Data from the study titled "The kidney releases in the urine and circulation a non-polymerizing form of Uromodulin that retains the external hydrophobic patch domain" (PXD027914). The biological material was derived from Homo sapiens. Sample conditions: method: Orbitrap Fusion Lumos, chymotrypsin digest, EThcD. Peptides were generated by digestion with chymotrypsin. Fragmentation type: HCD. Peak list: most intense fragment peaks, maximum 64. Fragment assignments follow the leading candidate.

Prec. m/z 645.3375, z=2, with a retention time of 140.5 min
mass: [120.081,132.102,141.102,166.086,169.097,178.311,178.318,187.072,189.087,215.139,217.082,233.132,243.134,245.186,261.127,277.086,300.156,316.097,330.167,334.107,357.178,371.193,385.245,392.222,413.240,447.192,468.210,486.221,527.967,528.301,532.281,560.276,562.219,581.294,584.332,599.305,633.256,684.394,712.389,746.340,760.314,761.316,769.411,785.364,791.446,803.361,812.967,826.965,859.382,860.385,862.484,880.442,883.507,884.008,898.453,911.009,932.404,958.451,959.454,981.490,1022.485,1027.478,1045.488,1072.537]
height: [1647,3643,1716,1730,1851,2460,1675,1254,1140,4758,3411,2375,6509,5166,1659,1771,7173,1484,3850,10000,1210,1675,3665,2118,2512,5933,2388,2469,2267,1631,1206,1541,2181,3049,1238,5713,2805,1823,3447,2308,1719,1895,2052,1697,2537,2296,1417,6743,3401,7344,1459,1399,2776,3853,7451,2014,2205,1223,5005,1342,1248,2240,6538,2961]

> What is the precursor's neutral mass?
Computed: 1288.660 Da. Method: (m/z − 1.00728) × 2.

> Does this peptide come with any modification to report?
Yes. Modification list: oxidation on M10.

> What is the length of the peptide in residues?
Its length is 12 residues.

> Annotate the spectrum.
int GEM(+15.99) at 334.107, b9+ at 898.453, b3+ at 300.156, b10+ at 1045.488, b2+ at 243.134, int LGEM(+15.99) at 447.192, b6+ at 599.305, y2+ at 245.186, a2+ at 215.139, a4+ at 385.245, y1+ at 132.102, b7+ at 712.389, b6-H2O+ at 581.294, b4+ at 413.240, b10-H2O+ at 1027.478, y3+ at 392.222, b8+ at 769.411, a7+ at 684.394, int EGIA at 371.193, y5-H2O+ at 560.276, int GEM(+15.99)-H2O at 316.097, b9-H2O+ at 880.442, b10-CH4SO+ at 981.490, int GIAD at 357.178

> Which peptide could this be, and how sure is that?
{"IEGIADLGEM(+15.99)IL": 0.99}

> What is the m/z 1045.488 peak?
At m/z 1045.488: b10+, corresponding to the first 10 residues (IEGIADLGEM), charge 1+.